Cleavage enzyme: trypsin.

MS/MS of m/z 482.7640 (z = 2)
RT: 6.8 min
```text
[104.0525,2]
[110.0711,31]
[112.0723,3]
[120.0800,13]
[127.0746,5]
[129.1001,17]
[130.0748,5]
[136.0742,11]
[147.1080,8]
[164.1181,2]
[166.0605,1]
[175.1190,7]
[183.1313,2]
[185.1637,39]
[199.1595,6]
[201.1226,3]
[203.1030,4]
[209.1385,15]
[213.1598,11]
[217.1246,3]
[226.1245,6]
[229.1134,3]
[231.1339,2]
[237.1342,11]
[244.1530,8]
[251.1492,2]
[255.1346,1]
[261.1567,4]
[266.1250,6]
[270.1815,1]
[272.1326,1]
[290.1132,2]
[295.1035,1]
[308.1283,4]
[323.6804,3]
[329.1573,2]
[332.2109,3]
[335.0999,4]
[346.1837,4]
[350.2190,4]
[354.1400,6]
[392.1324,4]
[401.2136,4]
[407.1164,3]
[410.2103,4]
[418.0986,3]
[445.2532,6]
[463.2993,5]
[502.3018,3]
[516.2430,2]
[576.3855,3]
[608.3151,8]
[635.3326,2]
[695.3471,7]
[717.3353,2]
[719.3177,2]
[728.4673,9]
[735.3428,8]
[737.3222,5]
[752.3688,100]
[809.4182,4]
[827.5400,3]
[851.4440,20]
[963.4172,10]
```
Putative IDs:
1. IVGSYVGNR, high
Modified residues: none
Matched intensity: 47%
Bond coverage: 7 of 8
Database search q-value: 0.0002
Neutral mass: 963.513 Da
Fragment assignments: 136.0742 = immonium Y, 175.1190 = y1+, 185.1637 = a2+, 213.1598 = b2+, 270.1815 = b3+, 272.1326 = y2-NH3+, 329.1573 = y3-NH3+, 346.1837 = y3+, 445.2532 = y4+, 608.3151 = y5+, 695.3471 = y6+, 735.3428 = y7-NH3+, 752.3688 = y7+, 851.4440 = y8+